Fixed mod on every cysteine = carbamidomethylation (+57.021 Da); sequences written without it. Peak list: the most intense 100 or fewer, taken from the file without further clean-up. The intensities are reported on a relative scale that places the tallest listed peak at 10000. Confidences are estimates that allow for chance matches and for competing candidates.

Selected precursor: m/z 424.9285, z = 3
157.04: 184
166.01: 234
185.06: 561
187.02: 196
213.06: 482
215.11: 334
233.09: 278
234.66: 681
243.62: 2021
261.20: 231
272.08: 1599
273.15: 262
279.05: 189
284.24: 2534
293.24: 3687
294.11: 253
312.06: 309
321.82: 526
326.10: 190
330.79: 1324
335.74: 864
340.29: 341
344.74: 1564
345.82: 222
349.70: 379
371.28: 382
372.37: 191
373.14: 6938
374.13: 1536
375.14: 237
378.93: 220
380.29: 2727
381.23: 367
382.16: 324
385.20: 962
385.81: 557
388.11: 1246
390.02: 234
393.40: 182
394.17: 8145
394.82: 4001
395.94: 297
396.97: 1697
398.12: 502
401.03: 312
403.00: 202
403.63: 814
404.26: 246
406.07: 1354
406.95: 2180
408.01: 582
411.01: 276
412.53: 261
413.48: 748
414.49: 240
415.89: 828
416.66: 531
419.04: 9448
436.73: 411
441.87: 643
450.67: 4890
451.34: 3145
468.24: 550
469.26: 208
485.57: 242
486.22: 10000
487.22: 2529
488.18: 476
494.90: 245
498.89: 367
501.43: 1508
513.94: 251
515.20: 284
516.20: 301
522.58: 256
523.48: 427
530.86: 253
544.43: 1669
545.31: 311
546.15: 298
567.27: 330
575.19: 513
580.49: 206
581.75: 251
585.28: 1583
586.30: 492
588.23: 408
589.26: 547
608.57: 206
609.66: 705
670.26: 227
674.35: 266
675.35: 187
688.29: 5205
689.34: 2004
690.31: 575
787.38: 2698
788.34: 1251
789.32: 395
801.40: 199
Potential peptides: {"M(+15.99)VKLSIVLTPR": "99%"}
PTMs: oxidation on M1 | Formula: C57H105N15O15S | Mass error: +0.1 ppm | Bonds covered: 5 of 10 | Order taken from the database: M1-S5, P10-R11
Annotation:
y(4)++: 243.62
y(2): 272.08
y(5)-H2O++: 284.24
y(5)++: 293.24
b(6)-H2O++: 335.74
b(6)++: 344.74
y(6)++: 349.70
y(3): 373.14
y(3) iso1: 374.13
b(7)++: 394.17
prec-H2O+++: 419.04
b(8)++: 450.67
y(4)-H2O: 468.24
y(4): 486.22
y(4) iso1: 487.22
b(9)++: 501.43
b(5): 575.19
y(5): 585.28
y(5) iso1: 586.30
b(6): 688.29
b(6) iso1: 689.34
b(7): 787.38
b(7) iso1: 788.34

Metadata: Recorded for this sample: run type: standard; material: synthetic tryptic peptide pool. The fragmentation method was CID, and the measurements were made on Orbitrap Fusion ETD. MS2 resolution: low (0.5 m/z tolerance). Material: synthetic peptides.